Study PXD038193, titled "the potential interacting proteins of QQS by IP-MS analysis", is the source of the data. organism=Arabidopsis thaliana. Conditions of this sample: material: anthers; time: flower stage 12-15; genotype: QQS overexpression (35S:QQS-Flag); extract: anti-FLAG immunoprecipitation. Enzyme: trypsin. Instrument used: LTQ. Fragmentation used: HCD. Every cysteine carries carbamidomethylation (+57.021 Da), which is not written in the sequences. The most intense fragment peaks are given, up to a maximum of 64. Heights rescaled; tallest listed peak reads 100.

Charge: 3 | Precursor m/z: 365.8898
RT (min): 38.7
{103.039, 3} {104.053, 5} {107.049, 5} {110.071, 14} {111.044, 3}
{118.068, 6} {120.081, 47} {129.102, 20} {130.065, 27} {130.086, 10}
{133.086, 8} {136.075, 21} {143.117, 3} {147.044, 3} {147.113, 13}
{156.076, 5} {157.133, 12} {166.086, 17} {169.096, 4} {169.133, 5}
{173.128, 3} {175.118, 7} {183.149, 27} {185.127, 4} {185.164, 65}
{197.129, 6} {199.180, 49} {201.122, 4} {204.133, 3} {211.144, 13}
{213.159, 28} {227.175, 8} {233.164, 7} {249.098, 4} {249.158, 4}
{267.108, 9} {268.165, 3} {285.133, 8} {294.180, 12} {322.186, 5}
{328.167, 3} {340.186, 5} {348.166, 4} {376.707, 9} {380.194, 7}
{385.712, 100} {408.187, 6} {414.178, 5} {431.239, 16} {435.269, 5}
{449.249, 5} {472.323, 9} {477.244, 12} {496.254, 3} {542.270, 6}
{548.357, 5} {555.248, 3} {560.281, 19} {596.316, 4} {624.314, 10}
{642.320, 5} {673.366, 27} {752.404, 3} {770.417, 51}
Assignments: 147.113 -> y1, 294.180 -> y2, 431.239 -> y3, 560.281 -> y4, 673.366 -> y5, 770.417 -> y6, 385.712 -> y6++, 213.159 -> b2, 129.102 -> y1-H2O, 130.086 -> y1-NH3, 542.270 -> y4-H2O, 752.404 -> y6-H2O, 376.707 -> y6-H2O++, 185.164 -> a2, 183.149 -> IP-CO internal, 199.180 -> LI-CO internal, 211.144 -> IP internal, 227.175 -> LI internal, 249.098 -> EH-H2O internal, 267.108 -> EH internal, 285.133 -> HF internal, 340.186 -> PLE internal, 380.194 -> LEH internal, 414.178 -> EHF internal, 477.244 -> PLEH internal, 624.314 -> PLEHF internal, 110.071 -> imm H, 120.081 -> imm F
Leading candidate: VLIPLEHFK
Reliability: almost certain, 99%
Monoisotopic mass: 1094.6488 Da; Intensity explained: 73%; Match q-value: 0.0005; Precursor neutral mass: 1094.648 Da; Residues whose order the peaks leave open: V1-L2